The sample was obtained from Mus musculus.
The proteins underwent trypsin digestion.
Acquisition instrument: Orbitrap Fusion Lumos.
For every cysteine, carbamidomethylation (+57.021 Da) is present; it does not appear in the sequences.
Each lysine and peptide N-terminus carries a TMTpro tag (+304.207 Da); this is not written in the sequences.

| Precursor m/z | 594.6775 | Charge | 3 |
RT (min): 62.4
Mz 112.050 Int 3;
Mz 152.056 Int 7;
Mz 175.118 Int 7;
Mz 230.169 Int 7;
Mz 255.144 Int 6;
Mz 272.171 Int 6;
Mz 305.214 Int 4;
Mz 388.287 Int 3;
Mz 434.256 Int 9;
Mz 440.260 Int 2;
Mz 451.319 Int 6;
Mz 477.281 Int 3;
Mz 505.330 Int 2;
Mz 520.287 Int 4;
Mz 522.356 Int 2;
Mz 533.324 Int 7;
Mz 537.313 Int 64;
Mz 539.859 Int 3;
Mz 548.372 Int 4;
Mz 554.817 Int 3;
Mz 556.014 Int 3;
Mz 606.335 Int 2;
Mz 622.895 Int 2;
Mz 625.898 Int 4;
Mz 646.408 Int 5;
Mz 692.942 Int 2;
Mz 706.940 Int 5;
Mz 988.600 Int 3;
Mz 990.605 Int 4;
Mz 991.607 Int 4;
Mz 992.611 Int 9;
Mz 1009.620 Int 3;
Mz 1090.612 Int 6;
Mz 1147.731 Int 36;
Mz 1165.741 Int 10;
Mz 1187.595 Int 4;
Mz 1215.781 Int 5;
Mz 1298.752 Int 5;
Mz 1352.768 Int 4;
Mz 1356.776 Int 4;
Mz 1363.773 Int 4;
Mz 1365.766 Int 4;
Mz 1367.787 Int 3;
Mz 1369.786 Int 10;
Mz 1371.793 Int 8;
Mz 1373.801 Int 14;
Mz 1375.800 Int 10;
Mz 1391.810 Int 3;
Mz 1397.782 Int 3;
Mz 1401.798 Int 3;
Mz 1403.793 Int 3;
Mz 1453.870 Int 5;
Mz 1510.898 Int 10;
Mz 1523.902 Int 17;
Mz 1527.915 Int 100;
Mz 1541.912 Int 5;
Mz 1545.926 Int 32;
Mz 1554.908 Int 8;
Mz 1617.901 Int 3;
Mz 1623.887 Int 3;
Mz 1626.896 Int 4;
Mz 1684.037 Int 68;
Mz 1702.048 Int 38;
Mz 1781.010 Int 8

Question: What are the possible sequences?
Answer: {"EVIKS(+79.97)PPAPR": "99%"}

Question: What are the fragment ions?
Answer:
y1: 175.118
y2: 272.171
y4: 440.260
y5: 537.313
b1: 434.256
b2: 533.324
b3: 646.408
b4 2+: 539.859
y2-NH3: 255.144
y5-NH3: 520.287
y6-H3PO4: 606.335
y9-H3PO4 2+: 625.898
b5-H3PO4: 1147.731
b6-H3PO4 2+: 622.895
b8-H3PO4 2+: 706.940
a2: 505.330
intact tag: 305.214

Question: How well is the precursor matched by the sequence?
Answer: That is an error of +0.5 ppm, since the calculated m/z is 594.6772.

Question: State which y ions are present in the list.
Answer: y1, y2, y4 and y5.

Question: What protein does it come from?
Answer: SAM and SH3 domain-containing protein 1 (Sash1, P59808), residues 431 to 440.